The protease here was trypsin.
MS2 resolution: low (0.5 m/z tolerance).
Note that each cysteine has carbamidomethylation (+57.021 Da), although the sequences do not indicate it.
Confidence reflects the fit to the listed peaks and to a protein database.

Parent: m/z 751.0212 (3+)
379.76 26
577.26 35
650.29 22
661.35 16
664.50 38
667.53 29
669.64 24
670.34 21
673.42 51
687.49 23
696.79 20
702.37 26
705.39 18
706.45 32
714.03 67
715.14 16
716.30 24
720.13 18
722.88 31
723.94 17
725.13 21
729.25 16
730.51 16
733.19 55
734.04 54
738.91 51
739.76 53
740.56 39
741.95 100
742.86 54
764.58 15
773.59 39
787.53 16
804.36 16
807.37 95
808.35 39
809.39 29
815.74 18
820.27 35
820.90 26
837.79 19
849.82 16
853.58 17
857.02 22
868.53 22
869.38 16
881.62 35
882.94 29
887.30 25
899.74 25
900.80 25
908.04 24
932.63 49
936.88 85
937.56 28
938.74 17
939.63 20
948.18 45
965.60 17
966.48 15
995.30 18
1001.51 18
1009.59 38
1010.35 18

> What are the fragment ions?
y5 = 577.26, y6 = 706.45, y7 = 807.37, y17++ = 948.18, b13++ = 673.42, b14++ = 722.88, b15++ = 773.59, b17++ = 881.62, y7 isotope = 808.35

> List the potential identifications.
DGAIDQNAKPYATVTESADER
How sure: 0.99
Other possibilities: n/a

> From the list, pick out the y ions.
y5, y6, y7 and y17.

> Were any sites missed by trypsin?
Missed cleavages: none.

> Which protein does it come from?
Transmembrane protein 242 (CGI_10021098, K1RK00), residues 15 to 35 (shared; other genes: 1).

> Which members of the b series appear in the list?
b13, b14, b15 and b17.